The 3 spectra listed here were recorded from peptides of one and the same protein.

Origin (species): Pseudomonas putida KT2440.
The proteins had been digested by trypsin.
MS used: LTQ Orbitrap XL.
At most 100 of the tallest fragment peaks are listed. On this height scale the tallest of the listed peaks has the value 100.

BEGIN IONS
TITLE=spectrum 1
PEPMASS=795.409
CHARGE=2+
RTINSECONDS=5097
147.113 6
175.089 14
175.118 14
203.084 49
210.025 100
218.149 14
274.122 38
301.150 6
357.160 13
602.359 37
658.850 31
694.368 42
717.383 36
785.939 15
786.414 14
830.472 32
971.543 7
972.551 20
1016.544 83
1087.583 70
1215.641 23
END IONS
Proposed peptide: MAATQAWIDKQQAK
ID confidence: secure, 99%
Assignments: 1016.544 (y8), 1087.583 (y9), 203.084 (b2), 694.368 (y12^2), 274.122 (b3), 602.359 (y5), 717.383 (y6), 830.472 (y7), 658.850 (y11^2), 1215.641 (y10), 175.089 (a2), 218.149 (y2), 357.160 (b4-H2O), 301.150 (internal-ATQ), 147.113 (y1)

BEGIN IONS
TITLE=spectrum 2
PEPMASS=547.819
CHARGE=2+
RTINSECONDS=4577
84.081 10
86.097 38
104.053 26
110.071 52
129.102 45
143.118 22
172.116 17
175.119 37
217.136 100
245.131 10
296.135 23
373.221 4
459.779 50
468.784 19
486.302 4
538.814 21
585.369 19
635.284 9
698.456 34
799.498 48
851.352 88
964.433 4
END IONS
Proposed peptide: SAHTLVLPTR
ID confidence: secure, 99%
Assignments: 110.071 (imm. H), 459.779 (y8-H2O^2), 799.498 (y7), 86.097 (imm. L/I), 175.119 (y1), 698.456 (y6), 296.135 (b3), 538.814 (p-H2O^2), 468.784 (y8^2), 585.369 (y5), 486.302 (y4), 373.221 (y3)

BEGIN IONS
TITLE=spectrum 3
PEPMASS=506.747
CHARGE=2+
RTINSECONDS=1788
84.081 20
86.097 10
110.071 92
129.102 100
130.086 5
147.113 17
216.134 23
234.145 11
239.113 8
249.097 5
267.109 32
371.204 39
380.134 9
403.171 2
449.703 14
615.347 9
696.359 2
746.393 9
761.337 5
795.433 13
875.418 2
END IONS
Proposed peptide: HEMPAAAASK
ID confidence: secure, 99%
Assignments: 129.102 (y1-H2O), 110.071 (imm. H), 267.109 (b2), 216.134 (y2-H2O), 84.081 (imm. K-NH3), 147.113 (y1), 234.145 (y2), 615.347 (y7), 746.393 (y8), 380.134 (b3-H2O), 239.113 (a2), 249.097 (b2-H2O), 130.086 (y1-NH3), 761.337 (b8-H2O), 875.418 (y9)

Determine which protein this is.
Mannosyltransferase (PP_1780, Q88LZ6).